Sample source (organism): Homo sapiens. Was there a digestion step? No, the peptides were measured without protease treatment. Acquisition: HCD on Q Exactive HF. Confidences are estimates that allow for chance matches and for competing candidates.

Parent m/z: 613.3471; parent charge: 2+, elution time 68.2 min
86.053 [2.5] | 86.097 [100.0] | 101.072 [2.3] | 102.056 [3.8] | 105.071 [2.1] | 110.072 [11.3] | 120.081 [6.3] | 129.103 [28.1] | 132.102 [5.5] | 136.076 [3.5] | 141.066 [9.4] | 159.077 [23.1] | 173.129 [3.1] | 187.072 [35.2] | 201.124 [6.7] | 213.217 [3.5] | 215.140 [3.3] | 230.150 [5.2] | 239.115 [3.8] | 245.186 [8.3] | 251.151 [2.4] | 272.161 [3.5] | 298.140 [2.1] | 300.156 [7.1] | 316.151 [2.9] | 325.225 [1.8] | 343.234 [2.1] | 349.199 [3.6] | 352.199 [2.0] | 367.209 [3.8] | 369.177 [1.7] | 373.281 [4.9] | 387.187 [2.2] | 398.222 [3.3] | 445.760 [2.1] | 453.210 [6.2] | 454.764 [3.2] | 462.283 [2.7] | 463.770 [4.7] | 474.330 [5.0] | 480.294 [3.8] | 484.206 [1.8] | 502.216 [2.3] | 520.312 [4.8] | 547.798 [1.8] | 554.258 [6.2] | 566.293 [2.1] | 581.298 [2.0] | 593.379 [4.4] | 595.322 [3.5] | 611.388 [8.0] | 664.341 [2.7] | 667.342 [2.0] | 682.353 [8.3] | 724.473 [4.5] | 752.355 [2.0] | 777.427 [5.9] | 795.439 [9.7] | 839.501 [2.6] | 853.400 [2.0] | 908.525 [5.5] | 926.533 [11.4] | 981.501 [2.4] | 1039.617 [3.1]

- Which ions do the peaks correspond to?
  y1 +L at 132.102 | y2 +L at 245.186 | y3 +K at 373.281 | y4 +T at 474.330 | y5 +H at 611.388 | y6 +I at 724.473 | y7 +D at 839.501 | y8 +S at 926.533 | y8 2+ at 463.770 | y9 +I at 1039.617 | y9 2+ at 520.312 | b2 +GE at 187.072 | b3 +I at 300.156 | b4 +S at 387.187 | b5 +D at 502.216 | b7 +IH at 752.355 | b8 +T at 853.400 | b9 +K at 981.501 | b10 2+ +L at 547.798 | y5-H2O at 593.379 | y8-H2O at 908.525 | y8-H2O 2+ at 454.764 | b4-H2O at 369.177 | b5-H2O at 484.206 | a2 at 159.077 | a3 at 272.161 | int(IS-CO) at 173.129 | int(IS) at 201.124 | int(TK) at 230.150 | int(HT) at 239.115 | int(IH) at 251.151 | int(ISD-H2O) at 298.140 | int(ISD) at 316.151 | int(TKL-H2O) at 325.225 | int(TKL) at 343.234 | int(HTK-H2O) at 349.199 | int(IHT) at 352.199 | int(HTK) at 367.209 | int(SDIH) at 453.210 | int(IHTK) at 480.294 | imm. L/I at 86.097 | imm. E at 102.056 | imm. H at 110.072

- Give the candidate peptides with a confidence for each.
  GEISDIHTKLL
Conf.: very strong, 99%

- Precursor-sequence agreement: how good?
  The theoretical value, m/z 613.3430, yields a relative error of +6.7 ppm.